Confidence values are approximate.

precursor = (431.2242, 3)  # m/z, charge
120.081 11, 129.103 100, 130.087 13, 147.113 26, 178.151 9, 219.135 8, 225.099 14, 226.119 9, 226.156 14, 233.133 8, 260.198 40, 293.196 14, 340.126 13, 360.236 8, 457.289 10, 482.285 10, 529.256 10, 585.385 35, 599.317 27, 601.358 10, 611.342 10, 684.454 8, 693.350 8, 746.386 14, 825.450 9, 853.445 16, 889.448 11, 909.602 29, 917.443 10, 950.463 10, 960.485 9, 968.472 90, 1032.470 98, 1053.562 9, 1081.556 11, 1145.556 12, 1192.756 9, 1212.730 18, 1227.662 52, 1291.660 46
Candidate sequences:
1. RM[Oxidation]NKFSHDLK [99%]
Modifications: oxidation on M2
Calculated mass: 1290.6503 Da
Mass error: +0.4 ppm
Share of listed intensity explained: 65%
Bonds covered: 5 of 9
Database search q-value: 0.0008
Protein match: DNA replication licensing factor MCM2 (MCM2, P49736)
Position in protein: 887-896
Residues whose order the peaks leave open: R1-K4, S6-H7
Marked peaks: imm F (120.08), y(1)-18 (129.10), y(1)-17 (130.09), y(1) (147.11), y(2) (260.20), internal SHD (340.13), b(4)-64 (482.29), b(4)-17 (529.26), y(5) (599.32), b(5) (693.35), y(6) (746.39), b(7)-64 (853.45), a(7) (889.45), b(7) (917.44), b(8)-64 (968.47), b(8) (1032.47), b(9)-64 (1081.56), b(9) (1145.56), precursor (1291.66)

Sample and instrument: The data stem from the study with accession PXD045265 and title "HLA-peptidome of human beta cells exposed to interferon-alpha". Source species: Homo sapiens. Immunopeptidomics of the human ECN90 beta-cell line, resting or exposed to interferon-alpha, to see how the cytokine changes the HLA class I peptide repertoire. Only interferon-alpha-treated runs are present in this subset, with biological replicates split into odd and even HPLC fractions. HLA-I immunoprecipitation with W6/32 antibody, peptides eluted in 10% acetic acid, fractionated by RP-HPLC (odd/even pools), analysed on Ultimate 3000 RSLCnano with Fusion Lumos, C18 column, DDA, label-free. Recorded for this sample: strain: ECN90 beta-cell line; material: pancreatic beta cells; treatment: interferon-alpha; fraction: even HPLC fractions pool. Which protease was used? None; the peptides were measured undigested.